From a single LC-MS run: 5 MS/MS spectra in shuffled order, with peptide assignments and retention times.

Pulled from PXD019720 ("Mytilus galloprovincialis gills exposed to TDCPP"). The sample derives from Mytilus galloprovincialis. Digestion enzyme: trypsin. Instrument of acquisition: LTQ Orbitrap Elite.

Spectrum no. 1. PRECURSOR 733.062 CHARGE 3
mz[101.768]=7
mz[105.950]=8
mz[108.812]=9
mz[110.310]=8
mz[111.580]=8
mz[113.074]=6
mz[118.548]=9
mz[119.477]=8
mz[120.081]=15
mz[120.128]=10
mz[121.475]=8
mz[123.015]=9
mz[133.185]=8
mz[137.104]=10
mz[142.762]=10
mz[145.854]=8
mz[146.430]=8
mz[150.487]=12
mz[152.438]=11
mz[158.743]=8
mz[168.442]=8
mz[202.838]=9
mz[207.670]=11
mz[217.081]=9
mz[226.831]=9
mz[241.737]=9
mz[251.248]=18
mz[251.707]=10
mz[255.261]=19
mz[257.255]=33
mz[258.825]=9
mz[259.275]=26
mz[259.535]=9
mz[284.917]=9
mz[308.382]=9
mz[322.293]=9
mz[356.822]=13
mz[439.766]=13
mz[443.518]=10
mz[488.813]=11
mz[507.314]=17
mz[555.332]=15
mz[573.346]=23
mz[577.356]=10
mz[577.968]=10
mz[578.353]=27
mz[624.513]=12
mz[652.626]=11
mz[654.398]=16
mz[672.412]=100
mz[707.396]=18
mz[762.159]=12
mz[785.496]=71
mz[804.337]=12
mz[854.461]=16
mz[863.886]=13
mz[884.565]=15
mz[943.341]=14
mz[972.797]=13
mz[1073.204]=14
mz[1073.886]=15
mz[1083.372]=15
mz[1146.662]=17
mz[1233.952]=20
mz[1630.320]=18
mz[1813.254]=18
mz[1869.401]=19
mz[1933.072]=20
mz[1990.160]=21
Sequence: (tmt)-ELTVIVADTGDFEAMK(tmt)
Reliability: 0.90
Assignments:
m/z 120.081: Imm-F
m/z 507.314: y2
m/z 555.332: b3-H2O
m/z 573.346: b3
m/z 578.353: y3
m/z 654.398: b4-H2O
m/z 672.412: b4
m/z 707.396: y4
m/z 785.496: b5
m/z 854.461: y5
m/z 884.565: b6
RT: 188.5 min

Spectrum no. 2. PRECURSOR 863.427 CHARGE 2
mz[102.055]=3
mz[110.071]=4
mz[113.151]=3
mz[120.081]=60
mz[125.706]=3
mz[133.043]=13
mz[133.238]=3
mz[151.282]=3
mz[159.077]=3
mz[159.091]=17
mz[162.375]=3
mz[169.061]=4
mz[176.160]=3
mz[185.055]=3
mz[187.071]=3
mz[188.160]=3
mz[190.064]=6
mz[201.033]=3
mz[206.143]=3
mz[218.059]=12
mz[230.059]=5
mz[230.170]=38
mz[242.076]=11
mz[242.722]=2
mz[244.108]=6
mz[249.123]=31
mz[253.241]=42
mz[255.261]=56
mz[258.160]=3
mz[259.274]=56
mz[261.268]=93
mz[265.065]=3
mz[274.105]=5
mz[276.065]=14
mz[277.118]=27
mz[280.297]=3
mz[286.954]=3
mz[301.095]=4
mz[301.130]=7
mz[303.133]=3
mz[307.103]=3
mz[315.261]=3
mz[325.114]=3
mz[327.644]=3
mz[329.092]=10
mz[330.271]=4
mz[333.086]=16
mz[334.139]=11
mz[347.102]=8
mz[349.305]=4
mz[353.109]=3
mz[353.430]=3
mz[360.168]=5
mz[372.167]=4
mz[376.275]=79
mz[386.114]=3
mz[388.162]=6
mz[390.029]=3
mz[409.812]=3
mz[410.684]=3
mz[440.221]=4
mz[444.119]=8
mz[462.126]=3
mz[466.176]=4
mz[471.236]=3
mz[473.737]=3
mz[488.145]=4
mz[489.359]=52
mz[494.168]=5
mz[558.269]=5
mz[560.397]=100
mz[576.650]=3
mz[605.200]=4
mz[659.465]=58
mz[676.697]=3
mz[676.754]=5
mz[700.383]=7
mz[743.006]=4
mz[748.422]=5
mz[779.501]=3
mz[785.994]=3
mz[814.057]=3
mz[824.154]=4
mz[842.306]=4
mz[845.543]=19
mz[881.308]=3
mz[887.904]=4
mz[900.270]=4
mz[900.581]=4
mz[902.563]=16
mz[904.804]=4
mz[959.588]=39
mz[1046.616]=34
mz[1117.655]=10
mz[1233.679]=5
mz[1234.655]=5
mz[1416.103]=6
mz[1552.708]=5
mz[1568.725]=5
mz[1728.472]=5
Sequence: FEGC(cam)DASGGWVAIK(tmt)
Reliability: 0.99
Assignments:
m/z 102.055: Imm-E
m/z 120.081: Imm-F
m/z 133.043: Imm-C(cam)
m/z 159.077: internal AS
m/z 159.091: Imm-W
m/z 169.061: internal EG-H2O
m/z 187.071: internal EG
m/z 190.064: internal GC(cam)-CO
m/z 218.059: internal GC(cam)
m/z 230.170: tag ion
m/z 244.108: internal GW
m/z 249.123: a2
m/z 274.105: internal DAS
m/z 276.065: internal C(cam)D
m/z 277.118: b2
m/z 301.130: internal GGW
m/z 329.092: internal EGC(cam)-H2O
m/z 333.086: internal GC(cam)D
m/z 334.139: b3
m/z 347.102: internal EGC(cam)
m/z 376.275: y1
m/z 388.162: internal SGGW
m/z 462.126: internal EGC(cam)D
m/z 466.176: a4
m/z 489.359: y2
m/z 494.168: b4
m/z 560.397: y3
m/z 659.465: y4
m/z 845.543: y5
m/z 881.308: b9
m/z 902.563: y6
m/z 959.588: y7
m/z 1046.616: y8
m/z 1117.655: y9
RT: 130.3 min

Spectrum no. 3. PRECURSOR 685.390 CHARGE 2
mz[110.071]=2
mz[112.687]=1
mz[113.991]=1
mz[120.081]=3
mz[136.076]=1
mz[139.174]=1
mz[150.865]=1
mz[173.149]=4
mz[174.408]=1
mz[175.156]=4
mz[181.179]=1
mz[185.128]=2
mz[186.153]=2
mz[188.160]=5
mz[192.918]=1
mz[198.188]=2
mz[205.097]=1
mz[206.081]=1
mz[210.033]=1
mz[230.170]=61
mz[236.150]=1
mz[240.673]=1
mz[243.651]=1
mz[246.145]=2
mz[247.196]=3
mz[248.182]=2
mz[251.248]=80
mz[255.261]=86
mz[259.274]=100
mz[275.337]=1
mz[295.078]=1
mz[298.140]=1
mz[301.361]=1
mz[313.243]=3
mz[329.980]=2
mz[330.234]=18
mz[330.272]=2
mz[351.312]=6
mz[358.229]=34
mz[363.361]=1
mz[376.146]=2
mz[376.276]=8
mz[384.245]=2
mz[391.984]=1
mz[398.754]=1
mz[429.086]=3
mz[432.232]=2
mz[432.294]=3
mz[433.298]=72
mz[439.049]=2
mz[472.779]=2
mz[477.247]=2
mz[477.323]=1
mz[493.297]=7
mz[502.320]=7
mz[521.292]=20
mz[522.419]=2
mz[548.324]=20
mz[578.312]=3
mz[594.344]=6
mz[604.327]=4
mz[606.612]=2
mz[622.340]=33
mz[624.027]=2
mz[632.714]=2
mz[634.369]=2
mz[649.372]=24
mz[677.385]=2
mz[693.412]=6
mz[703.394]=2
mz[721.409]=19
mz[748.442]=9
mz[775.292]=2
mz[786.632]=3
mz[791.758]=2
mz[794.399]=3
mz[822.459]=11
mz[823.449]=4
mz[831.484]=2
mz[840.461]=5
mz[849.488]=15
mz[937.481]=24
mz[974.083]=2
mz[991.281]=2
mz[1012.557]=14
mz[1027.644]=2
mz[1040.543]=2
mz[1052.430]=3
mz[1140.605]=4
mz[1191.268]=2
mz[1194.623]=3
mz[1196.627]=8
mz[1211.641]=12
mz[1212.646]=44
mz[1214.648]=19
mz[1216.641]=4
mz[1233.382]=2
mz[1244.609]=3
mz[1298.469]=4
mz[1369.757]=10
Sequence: (tmt)-QYTVTN(deam)GK(tmt)
Reliability: 0.99
Assignments:
m/z 136.076: Imm-Y
m/z 230.170: tag ion
m/z 330.234: a1
m/z 358.229: b1
m/z 376.276: y1
m/z 433.298: y2
m/z 493.297: a2
m/z 521.292: b2
m/z 548.324: y3
m/z 594.344: a3
m/z 604.327: b3-H2O
m/z 622.340: b3
m/z 649.372: y4
m/z 693.412: a4
m/z 703.394: b4-H2O
m/z 721.409: b4
m/z 748.442: y5
m/z 822.459: b5
m/z 831.484: y6-H2O
m/z 849.488: y6
m/z 937.481: b6
m/z 1012.557: y7
RT: 73.0 min

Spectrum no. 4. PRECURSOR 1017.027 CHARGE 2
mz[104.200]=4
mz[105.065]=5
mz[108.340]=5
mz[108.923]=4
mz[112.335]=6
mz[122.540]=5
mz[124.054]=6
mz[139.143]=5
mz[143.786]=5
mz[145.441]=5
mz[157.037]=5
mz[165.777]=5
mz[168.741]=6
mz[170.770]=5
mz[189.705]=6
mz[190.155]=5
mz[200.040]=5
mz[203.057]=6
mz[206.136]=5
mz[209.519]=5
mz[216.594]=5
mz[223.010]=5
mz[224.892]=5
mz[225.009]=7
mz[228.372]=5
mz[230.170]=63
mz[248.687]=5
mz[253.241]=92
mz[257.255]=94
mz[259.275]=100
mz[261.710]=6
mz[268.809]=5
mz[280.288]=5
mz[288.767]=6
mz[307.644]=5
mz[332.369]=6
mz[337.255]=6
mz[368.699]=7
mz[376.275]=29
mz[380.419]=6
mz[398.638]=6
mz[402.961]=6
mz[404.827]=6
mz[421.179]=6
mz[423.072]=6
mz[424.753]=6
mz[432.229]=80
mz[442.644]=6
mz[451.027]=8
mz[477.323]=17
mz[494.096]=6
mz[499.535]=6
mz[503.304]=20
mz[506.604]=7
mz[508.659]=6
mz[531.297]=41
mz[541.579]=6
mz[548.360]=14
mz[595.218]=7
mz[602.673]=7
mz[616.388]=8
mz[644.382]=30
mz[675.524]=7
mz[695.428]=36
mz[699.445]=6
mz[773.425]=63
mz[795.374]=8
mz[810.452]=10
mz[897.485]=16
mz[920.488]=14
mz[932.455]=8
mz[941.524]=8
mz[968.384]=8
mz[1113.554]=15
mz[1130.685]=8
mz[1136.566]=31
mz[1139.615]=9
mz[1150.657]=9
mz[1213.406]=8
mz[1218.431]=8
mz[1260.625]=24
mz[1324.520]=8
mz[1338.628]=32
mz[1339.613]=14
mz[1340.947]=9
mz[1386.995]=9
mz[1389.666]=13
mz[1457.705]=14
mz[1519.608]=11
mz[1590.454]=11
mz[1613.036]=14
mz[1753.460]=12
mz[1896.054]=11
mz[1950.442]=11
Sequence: (tmt)-SDVLEFTDSDFATK(tmt)
Reliability: 0.99
Assignments:
m/z 230.170: tag ion
m/z 376.275: y1
m/z 432.229: b2
m/z 477.323: y2
m/z 503.304: a3
m/z 531.297: b3
m/z 548.360: y3
m/z 616.388: a4
m/z 644.382: b4
m/z 695.428: y4
m/z 773.425: b5
m/z 810.452: y5
m/z 897.485: y6
m/z 920.488: b6
m/z 1113.554: y8
m/z 1136.566: b8
m/z 1260.625: y9
m/z 1338.628: b10
m/z 1389.666: y10
RT: 165.5 min

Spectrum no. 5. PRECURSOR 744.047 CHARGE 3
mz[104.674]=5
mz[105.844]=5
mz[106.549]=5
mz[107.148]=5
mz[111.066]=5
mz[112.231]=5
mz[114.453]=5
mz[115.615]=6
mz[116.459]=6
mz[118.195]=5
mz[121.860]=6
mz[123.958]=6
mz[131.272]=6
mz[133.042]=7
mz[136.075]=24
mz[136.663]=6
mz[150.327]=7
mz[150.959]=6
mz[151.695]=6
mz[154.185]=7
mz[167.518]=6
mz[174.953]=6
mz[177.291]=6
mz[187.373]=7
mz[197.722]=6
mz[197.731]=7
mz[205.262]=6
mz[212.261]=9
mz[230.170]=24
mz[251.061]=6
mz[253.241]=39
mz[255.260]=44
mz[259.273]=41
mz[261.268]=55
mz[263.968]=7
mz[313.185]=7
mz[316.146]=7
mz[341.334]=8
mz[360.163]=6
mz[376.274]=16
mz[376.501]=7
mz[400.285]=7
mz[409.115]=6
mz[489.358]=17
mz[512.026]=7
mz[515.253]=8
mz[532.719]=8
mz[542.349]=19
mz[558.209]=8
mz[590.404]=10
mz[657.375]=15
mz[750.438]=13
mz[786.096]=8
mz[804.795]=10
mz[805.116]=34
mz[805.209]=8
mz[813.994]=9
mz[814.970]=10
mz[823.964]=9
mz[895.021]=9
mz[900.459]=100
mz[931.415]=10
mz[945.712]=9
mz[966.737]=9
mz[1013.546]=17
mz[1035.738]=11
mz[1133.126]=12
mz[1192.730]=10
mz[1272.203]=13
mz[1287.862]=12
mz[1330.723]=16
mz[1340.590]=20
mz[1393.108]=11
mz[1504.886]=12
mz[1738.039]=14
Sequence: (tmt)-QALN(deam)GADIYSGC(cam)C(cam)TLK(tmt)
Reliability: 0.99
Assignments:
m/z 133.042: Imm-C(cam)
m/z 136.075: Imm-Y
m/z 230.170: tag ion
m/z 376.274: y1
m/z 489.358: y2
m/z 542.349: b3
m/z 590.404: y3
m/z 657.375: b4
m/z 750.438: y4
m/z 900.459: b7
m/z 1013.546: b8
RT: 131.5 min